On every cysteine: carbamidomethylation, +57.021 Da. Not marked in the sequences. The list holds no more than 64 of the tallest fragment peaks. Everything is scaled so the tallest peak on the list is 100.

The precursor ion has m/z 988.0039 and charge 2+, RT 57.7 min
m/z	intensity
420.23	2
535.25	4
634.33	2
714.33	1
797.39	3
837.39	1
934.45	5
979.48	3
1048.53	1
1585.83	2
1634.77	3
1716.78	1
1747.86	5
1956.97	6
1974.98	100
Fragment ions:
420.23,y3
535.25,y4
634.33,y5
797.39,y6
934.45,y7
1634.77,y13
1747.86,y14
714.33,b6
979.48,parent-NH3++
1974.98,parent
Best match: NLLDEETLLHYVDCLK
Match confidence: secure
Alternative assignments: none in contention
Modifications: only the fixed ones; Formula: C87H139N21O29S; Theoretical neutral mass: 1973.9768 Da; Precursor mass error: +8.3 ppm; Explained intensity: 92%; Protein: Tyrosine--tRNA ligase (tyrS, A0A3M7L9R5); Organism: Chryseobacterium nematophagum; Measured neutral mass: 1973.993 Da; Order taken from the database: N1-L2, D4-E6, T7-L9, C14-K16

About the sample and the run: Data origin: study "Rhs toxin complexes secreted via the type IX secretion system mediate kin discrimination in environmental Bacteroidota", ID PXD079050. Organism: Chryseobacterium nematophagum. Conditions of this sample: material: culture supernatant (secreted proteins); time: overnight culture; extract: TCA precipitation. The proteins had been digested by trypsin. The spectra were recorded on timsTOF HT.